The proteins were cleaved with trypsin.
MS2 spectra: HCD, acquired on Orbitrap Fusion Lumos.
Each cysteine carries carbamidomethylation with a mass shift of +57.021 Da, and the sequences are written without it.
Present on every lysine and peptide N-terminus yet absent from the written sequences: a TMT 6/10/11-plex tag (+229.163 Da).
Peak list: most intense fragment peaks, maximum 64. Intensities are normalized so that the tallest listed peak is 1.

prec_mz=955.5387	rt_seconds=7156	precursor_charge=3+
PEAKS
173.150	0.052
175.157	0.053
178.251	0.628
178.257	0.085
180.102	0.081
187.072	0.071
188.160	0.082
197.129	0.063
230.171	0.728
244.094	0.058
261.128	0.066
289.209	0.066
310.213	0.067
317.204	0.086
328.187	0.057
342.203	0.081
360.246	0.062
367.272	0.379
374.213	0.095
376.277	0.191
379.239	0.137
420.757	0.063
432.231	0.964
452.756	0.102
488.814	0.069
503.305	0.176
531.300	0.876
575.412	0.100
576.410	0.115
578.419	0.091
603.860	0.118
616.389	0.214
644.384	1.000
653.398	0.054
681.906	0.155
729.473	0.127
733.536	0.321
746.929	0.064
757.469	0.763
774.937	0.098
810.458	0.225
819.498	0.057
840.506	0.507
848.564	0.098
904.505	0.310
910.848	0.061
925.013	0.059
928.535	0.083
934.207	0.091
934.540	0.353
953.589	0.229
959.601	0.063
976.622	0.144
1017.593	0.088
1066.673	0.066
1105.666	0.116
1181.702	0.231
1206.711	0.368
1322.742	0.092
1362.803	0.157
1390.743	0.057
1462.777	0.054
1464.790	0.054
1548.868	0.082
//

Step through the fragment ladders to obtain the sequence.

The precursor has m/z 955.5387 and charge 3+, which gives a neutral mass of 2863.594 Da.

Stepping through the y ions from the C-terminus, beginning from water plus a proton (19.018):
y1 376.277: +357.259 = K(+229.16)
y2 733.536: +357.259 = K(+229.16)
y3 848.564: +115.028 = D
y4 976.622: +128.058 = Q
y5 1105.666: +129.044 = E
y6 1206.711: +101.045 = T
y(n) 1362.803: +156.092 = perhaps R, or G + V (order unknown)
y(n) 1548.868: +186.065 = perhaps W, or A + D, or E + G (order unknown)
Going from the last y ion to the whole peptide (MH+): 1315.73 = a stretch of undetermined residues

The b-ion series, read from the N-terminus, with a start of 1.007 (one proton):
b1 317.204: +316.197 = S with the terminal +229.16
b2 432.231: +115.027 = D
b3 531.300: +99.069 = V
b4 644.384: +113.084 = L/I
b5 757.469: +113.085 = L/I
b6 904.505: +147.036 = M(+15.99)
b7 1017.593: +113.088 = L/I

b 1017.593 plus y 1548.868 differs from the neutral mass plus two protons by 299.15 = perhaps L/I + W (order unknown)

Together the steps give SDVLLM[Oxidation]L(299.15 Da)(186.065 Da)(156.092 Da)TEQDKK, with each open stretch written as its mass. Read L as L or I.

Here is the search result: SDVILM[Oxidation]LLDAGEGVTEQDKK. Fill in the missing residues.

LDA weighs 299.148, for the gap of 299.15.
GE weighs 186.064, for the gap of 186.065.
GV weighs 156.090, for the gap of 156.092.
The peptide's calculated mass is 2863.582 Da.

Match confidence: very strong, 99%
Ions assigned: internal-DA = 187.072, whole tag = 230.171, internal-QD = 244.094, internal-LM[Oxidation] = 261.128, a1 = 289.209, b1 = 317.204, internal-DVI = 328.187, internal-LLD = 342.203, y2^2 = 367.272, internal-ILM[Oxidation] = 374.213, y1 = 376.277, b2 = 432.231, y4^2 = 488.814, a3 = 503.305, b3 = 531.300, y6^2 = 603.860, a4 = 616.389, b4 = 644.384, y7^2 = 653.398, y8^2 = 681.906, a5 = 729.473, y2 = 733.536, b5 = 757.469, y10^2 = 774.937, y11^2 = 810.458, b6-64 = 840.506, y3 = 848.564, b6 = 904.505, prec-64^3 = 934.207, b7-64 = 953.589, y4-17 = 959.601, y4 = 976.622, b7 = 1017.593, b8-64 = 1066.673, y5 = 1105.666, b9-64 = 1181.702, y6 = 1206.711, y8 = 1362.803, y10 = 1548.868